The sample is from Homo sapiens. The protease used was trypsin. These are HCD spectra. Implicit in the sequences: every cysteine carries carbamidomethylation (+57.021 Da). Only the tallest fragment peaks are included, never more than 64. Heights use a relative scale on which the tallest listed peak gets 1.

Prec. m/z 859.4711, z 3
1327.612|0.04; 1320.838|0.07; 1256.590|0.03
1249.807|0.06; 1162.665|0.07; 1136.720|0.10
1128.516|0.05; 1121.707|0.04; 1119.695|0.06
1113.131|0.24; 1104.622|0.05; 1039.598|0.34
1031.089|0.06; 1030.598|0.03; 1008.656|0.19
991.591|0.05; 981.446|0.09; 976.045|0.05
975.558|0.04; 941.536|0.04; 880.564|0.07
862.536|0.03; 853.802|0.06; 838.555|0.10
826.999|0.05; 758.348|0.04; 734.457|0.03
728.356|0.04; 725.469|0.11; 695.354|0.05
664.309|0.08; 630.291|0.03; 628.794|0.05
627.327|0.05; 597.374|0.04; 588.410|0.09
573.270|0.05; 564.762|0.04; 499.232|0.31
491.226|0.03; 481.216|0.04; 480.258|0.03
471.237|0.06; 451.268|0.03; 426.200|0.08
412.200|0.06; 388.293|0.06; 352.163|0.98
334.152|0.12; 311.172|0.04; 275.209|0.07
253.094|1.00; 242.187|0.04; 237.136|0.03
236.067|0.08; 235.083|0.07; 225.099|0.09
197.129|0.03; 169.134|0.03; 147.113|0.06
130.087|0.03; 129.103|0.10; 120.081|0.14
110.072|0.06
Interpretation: DHVFPVNDGFQALQGIIHSILKK, 99%
Formula: C119H186N32O32; Calculated mass: 2575.3911 Da; Precursor error: +0.1 ppm; Share of listed intensity explained: 89%; Bonds covered: 17 of 22; Taxon: Homo sapiens; Observed mass: 2575.391 Da
Peak assignments:
1327.612|0.04 <b12>; 1320.838|0.07 <y12>; 1256.590|0.03 <?>
1249.807|0.06 <y11>; 1162.665|0.07 <y21++>; 1136.720|0.10 <y10>
1128.516|0.05 <b10>; 1121.707|0.04 <?>; 1119.695|0.06 <y10-NH3>
1113.131|0.24 <y20++>; 1104.622|0.05 <y20-NH3++>; 1039.598|0.34 <y19++>
1031.089|0.06 <y19-NH3++>; 1030.598|0.03 <y19-H2O++>; 1008.656|0.19 <y9>
991.591|0.05 <?>; 981.446|0.09 <b9>; 976.045|0.05 <?>
975.558|0.04 <?>; 941.536|0.04 <y17++>; 880.564|0.07 <?>
862.536|0.03 <?>; 853.802|0.06 <precursor-NH3+++>; 838.555|0.10 <y7>
826.999|0.05 <y15++>; 758.348|0.04 <?>; 734.457|0.03 <?>
728.356|0.04 <?>; 725.469|0.11 <y6>; 695.354|0.05 <b6>
664.309|0.08 <b12++>; 630.291|0.03 <internal PVNDGF>; 628.794|0.05 <b11++>
627.327|0.05 <?>; 597.374|0.04 <?>; 588.410|0.09 <y5>
573.270|0.05 <?>; 564.762|0.04 <b10++>; 499.232|0.31 <b4>
491.226|0.03 <b9++>; 481.216|0.04 <b4-H2O>; 480.258|0.03 <?>
471.237|0.06 <a4>; 451.268|0.03 <internal IIHS>; 426.200|0.08 <internal PVND>
412.200|0.06 <?>; 388.293|0.06 <y3>; 352.163|0.98 <b3>
334.152|0.12 <b3-H2O>; 311.172|0.04 <internal PVN>; 275.209|0.07 <y2>
253.094|1.00 <b2>; 242.187|0.04 <internal LK>; 237.136|0.03 <internal HV>
236.067|0.08 <?>; 235.083|0.07 <b2-H2O>; 225.099|0.09 <a2>
197.129|0.03 <internal PV>; 169.134|0.03 <internal PV-CO>; 147.113|0.06 <y1>
130.087|0.03 <y1-NH3>; 129.103|0.10 <y1-H2O>; 120.081|0.14 <F immonium>
110.072|0.06 <H immonium>